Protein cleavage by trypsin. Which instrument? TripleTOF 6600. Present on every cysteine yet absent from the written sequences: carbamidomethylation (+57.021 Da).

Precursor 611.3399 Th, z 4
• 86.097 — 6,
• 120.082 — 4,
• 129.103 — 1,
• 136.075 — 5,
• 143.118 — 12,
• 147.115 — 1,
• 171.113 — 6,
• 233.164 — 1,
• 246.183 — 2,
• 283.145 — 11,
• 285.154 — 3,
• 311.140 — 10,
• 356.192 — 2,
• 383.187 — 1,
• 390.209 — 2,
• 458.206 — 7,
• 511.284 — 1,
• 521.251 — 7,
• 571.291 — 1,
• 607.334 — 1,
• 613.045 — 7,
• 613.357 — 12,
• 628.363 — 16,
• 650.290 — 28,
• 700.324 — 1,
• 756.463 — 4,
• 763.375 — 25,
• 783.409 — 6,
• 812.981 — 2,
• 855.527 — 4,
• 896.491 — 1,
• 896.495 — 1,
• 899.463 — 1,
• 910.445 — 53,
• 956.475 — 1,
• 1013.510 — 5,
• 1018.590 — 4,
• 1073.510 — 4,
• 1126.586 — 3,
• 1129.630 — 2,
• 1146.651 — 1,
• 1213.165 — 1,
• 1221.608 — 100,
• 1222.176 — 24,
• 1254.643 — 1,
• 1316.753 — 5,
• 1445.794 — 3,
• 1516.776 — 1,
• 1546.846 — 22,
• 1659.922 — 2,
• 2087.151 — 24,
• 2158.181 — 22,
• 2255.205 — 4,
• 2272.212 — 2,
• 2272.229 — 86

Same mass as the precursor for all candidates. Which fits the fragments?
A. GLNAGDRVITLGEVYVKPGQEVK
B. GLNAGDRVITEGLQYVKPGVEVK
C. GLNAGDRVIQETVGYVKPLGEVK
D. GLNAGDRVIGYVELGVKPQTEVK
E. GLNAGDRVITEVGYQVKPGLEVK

B
Matched b and y ions stand at 15 for A, 20 for B, 13 for C, 12 for D and 15 for E.

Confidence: 0.99
Assignments: 86.097 L/I immonium; 129.103 y1-H2O; 136.075 Y immonium; 143.118 a2; 147.115 y1; 171.113 b2; 246.183 y2; 285.154 b3; 356.192 b4; 628.363 y6; 756.463 y7; 783.409 b8; 855.527 y8; 896.495 b9; 1018.590 y9; 1126.586 b11; 1129.630 y10-NH3; 1146.651 y10; 1316.753 y12; 1445.794 y13; 1546.846 y14; 1659.922 y15; 2087.151 y19; 2158.181 y20; 2255.205 y21-NH3; 2272.229 y21
Probable co-eluting peptide: FYFLEMNTR, charge 2, m/z 610.79; its peaks: 311.140 b2; 390.209 y3; 458.206 b3; 521.251 y4; 571.291 b4; 650.290 y5; 763.375 y6; 910.445 y7; 1073.510 y8